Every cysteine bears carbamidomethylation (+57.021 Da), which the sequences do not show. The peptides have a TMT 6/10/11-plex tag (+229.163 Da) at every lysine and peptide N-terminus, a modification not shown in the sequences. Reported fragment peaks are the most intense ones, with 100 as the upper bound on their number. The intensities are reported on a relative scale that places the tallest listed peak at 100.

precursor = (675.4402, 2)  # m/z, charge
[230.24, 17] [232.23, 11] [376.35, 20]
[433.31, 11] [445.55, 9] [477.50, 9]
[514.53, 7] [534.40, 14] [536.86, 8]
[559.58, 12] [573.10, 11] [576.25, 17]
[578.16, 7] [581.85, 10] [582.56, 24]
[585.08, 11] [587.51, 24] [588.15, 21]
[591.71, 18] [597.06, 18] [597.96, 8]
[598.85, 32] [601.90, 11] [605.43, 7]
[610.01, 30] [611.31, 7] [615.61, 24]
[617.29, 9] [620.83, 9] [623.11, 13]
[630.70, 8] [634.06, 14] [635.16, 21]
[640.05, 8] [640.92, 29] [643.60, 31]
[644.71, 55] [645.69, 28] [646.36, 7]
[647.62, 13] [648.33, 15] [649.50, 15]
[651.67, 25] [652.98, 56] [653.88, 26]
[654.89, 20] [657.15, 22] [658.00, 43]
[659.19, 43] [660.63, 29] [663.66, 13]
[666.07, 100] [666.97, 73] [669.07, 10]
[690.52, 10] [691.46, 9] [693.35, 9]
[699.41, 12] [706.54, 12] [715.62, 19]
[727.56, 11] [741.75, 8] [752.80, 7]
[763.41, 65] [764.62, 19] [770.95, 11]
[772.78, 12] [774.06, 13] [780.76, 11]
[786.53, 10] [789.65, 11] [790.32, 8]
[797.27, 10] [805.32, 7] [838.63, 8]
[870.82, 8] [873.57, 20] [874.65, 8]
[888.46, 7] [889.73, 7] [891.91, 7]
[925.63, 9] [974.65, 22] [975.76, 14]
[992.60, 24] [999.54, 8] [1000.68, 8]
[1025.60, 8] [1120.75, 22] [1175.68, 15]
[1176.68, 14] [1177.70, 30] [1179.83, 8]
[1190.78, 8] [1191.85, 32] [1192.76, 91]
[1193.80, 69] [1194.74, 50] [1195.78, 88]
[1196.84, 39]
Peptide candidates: {"KGASATK": 0.85}
Modifications: only the fixed ones | Calculated monoisotopic mass: 1348.8647 Da | Precursor mass error: +0.9 ppm | Intensity explained: 20% | Protein match: Ankycorbin (RAI14, Q9P0K7) | Protein's organism: Homo sapiens | Observed mass: 1348.866 Da | Residues whose order the peaks leave open: S4-A5
Labelled peaks: y1 376.35, y2 477.50, y5 706.54, y6 763.41, b1 587.51, b2 644.71, b3 715.62, b5 873.57, b6 974.65, a1 559.58, prec-H2O(2+) 666.07, b2 M+1 645.69, b5 M+1 874.65, b6 M+1 975.76

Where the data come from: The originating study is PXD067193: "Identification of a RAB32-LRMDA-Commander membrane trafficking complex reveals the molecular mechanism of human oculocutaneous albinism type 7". The sample analysed here came from Homo sapiens. The study identifies LRMDA as a Commander (Retriever) binding protein that links Commander to RAB32, and tests its role in melanosome biogenesis and oculocutaneous albinism type 7. GFP-trap interactomes of GFP-LRMDA (wild type and point mutants) versus GFP in RPE1-hTERT cells, and of GFP-VPS26C in MNT1 melanocytes, were quantified with TMT multiplexed proteomics. The sample: material: GFP-trap pulldown from cultured cells; treatment: GFP-trap pull-down; method: TMT 10plex, high-pH fractionated, SPS-MS3, Proteome Discoverer result file. Proteolytic enzyme: trypsin. Fragmentation mode: CID. Fragment masses are of low resolution, good to about 0.5 m/z.